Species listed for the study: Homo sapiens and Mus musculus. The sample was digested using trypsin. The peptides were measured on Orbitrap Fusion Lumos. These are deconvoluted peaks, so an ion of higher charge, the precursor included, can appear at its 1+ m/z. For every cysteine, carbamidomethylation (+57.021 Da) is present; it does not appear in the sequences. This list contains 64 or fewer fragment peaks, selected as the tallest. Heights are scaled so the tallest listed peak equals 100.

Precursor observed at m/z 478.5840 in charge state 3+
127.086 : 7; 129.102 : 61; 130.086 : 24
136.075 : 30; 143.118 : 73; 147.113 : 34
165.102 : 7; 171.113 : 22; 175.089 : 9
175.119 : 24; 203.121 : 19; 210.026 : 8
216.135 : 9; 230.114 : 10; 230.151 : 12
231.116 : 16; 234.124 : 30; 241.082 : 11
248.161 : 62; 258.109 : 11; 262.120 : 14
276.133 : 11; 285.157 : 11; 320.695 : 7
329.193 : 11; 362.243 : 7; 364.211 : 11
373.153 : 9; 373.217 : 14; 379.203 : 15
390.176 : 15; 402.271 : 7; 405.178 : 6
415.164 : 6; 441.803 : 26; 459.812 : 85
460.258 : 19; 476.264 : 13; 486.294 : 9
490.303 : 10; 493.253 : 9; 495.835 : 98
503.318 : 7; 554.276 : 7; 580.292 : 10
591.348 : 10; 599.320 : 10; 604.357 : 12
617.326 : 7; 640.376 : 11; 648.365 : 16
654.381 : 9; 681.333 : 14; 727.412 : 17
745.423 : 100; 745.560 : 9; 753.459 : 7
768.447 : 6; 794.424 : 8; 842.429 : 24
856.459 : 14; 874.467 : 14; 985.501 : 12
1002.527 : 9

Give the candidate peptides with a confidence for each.
AVNFQEPGTGASKK (prob. 99%)

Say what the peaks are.
129.102 (y1-H2O), 130.086 (y1-NH3), 143.118 (a2), 147.113 (y1), 171.113 (b2), 230.114 (internal-TGA), 285.157 (b3), 362.243 (y3), 364.211 (y8-H2O++), 373.217 (y8++), 390.176 (internal-NFQ), 405.178 (internal-FQE), 490.303 (y5), 493.253 (y10-NH3++), 591.348 (y6), 648.365 (y7), 727.412 (y8-H2O), 745.423 (y8), 856.459 (y9-H2O), 874.467 (y9), 985.501 (y10-NH3), 1002.527 (y10)

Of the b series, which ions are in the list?
b2 and b3.

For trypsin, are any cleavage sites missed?
1, namely after K13.

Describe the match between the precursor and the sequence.
The theoretical m/z is 478.5843, which gives an error of -0.6 ppm.

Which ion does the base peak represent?
The ion y8 gives the peak at m/z 745.423; it corresponds to the last 8 residues (PGTGASKK), charge 1+.